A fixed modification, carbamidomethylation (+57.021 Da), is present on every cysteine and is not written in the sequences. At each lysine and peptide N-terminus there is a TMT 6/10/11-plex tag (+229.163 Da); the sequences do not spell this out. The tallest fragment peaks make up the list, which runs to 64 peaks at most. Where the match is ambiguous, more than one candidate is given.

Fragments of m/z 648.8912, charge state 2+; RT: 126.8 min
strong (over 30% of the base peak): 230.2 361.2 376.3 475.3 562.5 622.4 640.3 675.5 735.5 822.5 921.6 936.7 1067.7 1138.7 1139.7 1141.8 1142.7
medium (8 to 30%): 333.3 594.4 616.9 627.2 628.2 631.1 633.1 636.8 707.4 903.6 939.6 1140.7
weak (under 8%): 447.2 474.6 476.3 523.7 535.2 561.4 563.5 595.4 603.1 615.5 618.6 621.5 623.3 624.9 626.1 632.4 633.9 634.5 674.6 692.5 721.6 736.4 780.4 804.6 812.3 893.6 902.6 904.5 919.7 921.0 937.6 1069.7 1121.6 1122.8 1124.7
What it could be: {"MNFISVK": "99%"}
Modified residues: only the fixed ones
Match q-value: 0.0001
Species: Homo sapiens
Residues whose order the peaks leave open: N2-F3, S5-V6
Ion assignments: 333.3 = a1, 361.2 = b1, 376.3 = y1, 447.2 = a2, 475.3 = b2 or y2, 562.5 = y3, 563.5 = y3 M+1, 594.4 = a3, 622.4 = b3, 623.3 = b3 M+1, 640.3 = precursor-H2O++, 675.5 = y4, 707.4 = a4, 735.5 = b4, 736.4 = b4 M+1, 822.5 = y5 or b5, 893.6 = a6, 903.6 = b6-H2O, 919.7 = y6-NH3, 921.6 = b6, 936.7 = y6, 937.6 = y6 M+1

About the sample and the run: The sample originates from Homo sapiens. Sample conditions: run type: fraction series; strain: Jurkat; material: cells; health: T-cell acute lymphoblastic leukemia cell line; time: 4 hours; tmt channels: vehicle (DMSO) x3, ALV1 1 µM, ALV2 1 µM; fraction: 14. Protease: trypsin. The mass spectrometer used was Orbitrap Fusion Lumos, with CID as the fragmentation method. The fragment scans are low resolution (about ±0.5 m/z).